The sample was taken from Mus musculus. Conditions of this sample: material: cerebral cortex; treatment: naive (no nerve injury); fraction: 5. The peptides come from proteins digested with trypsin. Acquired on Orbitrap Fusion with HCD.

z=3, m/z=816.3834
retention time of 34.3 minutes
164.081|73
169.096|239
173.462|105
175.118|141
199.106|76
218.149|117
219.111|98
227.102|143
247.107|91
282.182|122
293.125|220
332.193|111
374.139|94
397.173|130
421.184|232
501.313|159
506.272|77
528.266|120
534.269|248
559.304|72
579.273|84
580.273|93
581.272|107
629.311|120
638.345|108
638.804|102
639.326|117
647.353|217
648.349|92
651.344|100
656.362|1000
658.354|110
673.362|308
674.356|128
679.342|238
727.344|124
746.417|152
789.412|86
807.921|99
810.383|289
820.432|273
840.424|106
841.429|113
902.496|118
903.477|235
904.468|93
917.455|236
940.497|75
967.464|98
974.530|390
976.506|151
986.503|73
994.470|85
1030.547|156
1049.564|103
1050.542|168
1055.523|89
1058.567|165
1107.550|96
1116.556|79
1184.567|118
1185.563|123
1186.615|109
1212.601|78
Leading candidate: LADELHMPSLPEM[+15.9949]M[+15.9949]FGDNVLR, probability 0.90
Modified residues: oxidation on M13 and oxidation on M14 | Monoisotopic mass: 2446.1331 Da | Error: -1.9 ppm | Intensity explained: 20% | Bond coverage: 9 of 20 | Protein match: TIP41-like protein (Tiprl, Q8BH58) | Position in protein: 36-56 | Organism: Mus musculus
Fragment assignments: 175.118 y(1)+, 501.313 y(4)+, 673.362 y(6)+, 820.432 y(7)+, 967.464 y(8)+, 727.344 y(12)++, 679.342 b(6)+, 810.383 b(7)+, 994.470 b(9)+, 1107.550 b(10)+, 651.344 a(6)+